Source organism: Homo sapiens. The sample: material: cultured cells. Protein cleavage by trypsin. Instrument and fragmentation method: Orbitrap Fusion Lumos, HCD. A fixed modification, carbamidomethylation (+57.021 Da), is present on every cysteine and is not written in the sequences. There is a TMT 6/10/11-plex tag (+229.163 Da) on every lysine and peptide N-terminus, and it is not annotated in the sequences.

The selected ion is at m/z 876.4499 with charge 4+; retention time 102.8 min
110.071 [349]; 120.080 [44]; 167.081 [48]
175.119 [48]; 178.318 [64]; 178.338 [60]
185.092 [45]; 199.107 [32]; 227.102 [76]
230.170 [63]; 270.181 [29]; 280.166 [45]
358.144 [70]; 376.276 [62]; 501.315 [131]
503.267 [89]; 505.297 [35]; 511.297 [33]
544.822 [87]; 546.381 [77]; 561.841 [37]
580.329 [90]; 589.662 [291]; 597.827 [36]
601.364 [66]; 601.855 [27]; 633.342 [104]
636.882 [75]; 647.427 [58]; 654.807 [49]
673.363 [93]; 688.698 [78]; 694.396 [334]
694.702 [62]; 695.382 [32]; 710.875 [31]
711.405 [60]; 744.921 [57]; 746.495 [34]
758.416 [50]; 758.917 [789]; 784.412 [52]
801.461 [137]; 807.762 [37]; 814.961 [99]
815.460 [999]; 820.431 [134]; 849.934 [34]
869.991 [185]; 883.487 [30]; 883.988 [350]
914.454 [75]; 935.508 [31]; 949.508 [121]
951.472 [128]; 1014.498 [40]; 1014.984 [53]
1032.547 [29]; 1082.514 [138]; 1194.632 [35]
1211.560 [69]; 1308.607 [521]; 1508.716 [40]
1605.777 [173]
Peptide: SADVEKLADELHMPSLPEMMFGDNVLR (0.99)
Modifications: only the fixed ones
Formula: C147[13C]8H250N36[15N]2O47S3
Theoretical neutral mass: 3501.7712 Da
Error: -0.2 ppm
Taxon: Homo sapiens
Fragment annotation: 110.071 -> imm(H), 120.080 -> imm(F), 167.081 -> int PS-H2O, 175.119 -> y1, 185.092 -> int PS, 199.107 -> int PE-CO, 227.102 -> int PE, 230.170 -> cleaved tag, 358.144 -> int PEM, 501.315 -> y4, 503.267 -> b3, 544.822 -> b6^2, 589.662 -> b12^3, 601.364 -> b7^2, 633.342 -> b13^3, 636.882 -> b8^2, 654.807 -> y11^2, 673.363 -> y6, 694.396 -> b9^2, 694.702 -> b15^3, 758.917 -> b10^2, 807.762 -> b18^3, 815.460 -> b11^2, 820.431 -> y7, 883.988 -> b12^2, 949.508 -> b13^2, 951.472 -> y8, 1032.547 -> b15-H2O^2, 1082.514 -> y9, 1211.560 -> y10, 1308.607 -> y11, 1508.716 -> y13, 1605.777 -> y14